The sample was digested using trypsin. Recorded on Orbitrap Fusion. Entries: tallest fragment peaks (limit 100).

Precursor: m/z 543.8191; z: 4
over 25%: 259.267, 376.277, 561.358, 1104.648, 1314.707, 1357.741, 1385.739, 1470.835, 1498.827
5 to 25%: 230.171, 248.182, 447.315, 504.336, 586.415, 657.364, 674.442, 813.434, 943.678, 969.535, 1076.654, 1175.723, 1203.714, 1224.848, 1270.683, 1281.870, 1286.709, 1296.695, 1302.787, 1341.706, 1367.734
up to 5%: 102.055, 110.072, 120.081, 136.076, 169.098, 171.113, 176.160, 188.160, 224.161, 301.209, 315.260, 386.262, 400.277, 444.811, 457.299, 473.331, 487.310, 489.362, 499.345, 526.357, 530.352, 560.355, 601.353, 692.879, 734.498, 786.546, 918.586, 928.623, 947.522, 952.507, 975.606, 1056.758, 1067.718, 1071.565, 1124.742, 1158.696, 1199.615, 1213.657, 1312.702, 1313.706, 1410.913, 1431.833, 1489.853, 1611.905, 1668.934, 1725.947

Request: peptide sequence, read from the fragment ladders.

Given a precursor m/z of 543.8191 and a charge of 4+, the neutral mass equals 2171.247 Da.

y ions: C-terminus first, starting mass water plus a proton (19.018):
y1 376.277: +357.259 = K(+229.16)
y2 447.315: +71.038 = A
y3 504.336: +57.021 = G
y4 561.358: +57.022 = G
y5 674.442: +113.084 = L/I
Delta (MH+ - last y): 1497.81 = unidentified residues

Reading from the N-terminal end, the b series starts at a proton (1.007):
b1 301.209: +300.202 = A with the terminal +229.16
b2 400.277: +99.068 = V
b3 487.310: +87.033 = S
b4 601.353: +114.043 = N
b6 813.434: +212.081 = a mass that would fit D + P
b7 969.535: +156.101 = R
b9 1213.657: +244.122 = a mass that would fit F + P, or L/I + M
b10 1314.707: +101.050 = T
b11 1385.739: +71.032 = A
b12 1498.827: +113.088 = L/I
b13 1611.905: +113.078 = L/I
b14 1668.934: +57.029 = G
b15 1725.947: +57.013 = G
Taking water and the last b ion from MH+ leaves 428.30 = a mass that would fit A + K(+229.16)

From these steps alone: (+229.16)-AVSN(212.081 Da)R(244.122 Da)TALLGGAK(+229.16). Each L may be isoleucine.

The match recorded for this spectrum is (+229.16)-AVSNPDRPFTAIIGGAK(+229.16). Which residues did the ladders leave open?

The gap of 212.081 is PD, calculated 212.080.
The gap of 244.122 is PF, calculated 244.121.
Total: 2171.247 Da calculated, 2171.247 Da from the precursor.

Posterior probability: 0.99
What each peak is:
- 120.081: immonium F
- 171.113: internal-IG
- 224.161: y2^2
- 230.171: intact tag
- 301.209: b1
- 376.277: y1
- 400.277: b2
- 447.315: y2
- 487.310: b3
- 504.336: y3
- 561.358: y4
- 601.353: b4
- 674.442: y5
- 813.434: b6
- 952.507: b7-NH3
- 969.535: b7
- 1213.657: b9
- 1286.709: a10
- 1296.695: b10-H2O
- 1314.707: b10
- 1357.741: a11
- 1367.734: b11-H2O
- 1385.739: b11
- 1470.835: a12
- 1498.827: b12
- 1611.905: b13
- 1668.934: b14
- 1725.947: b15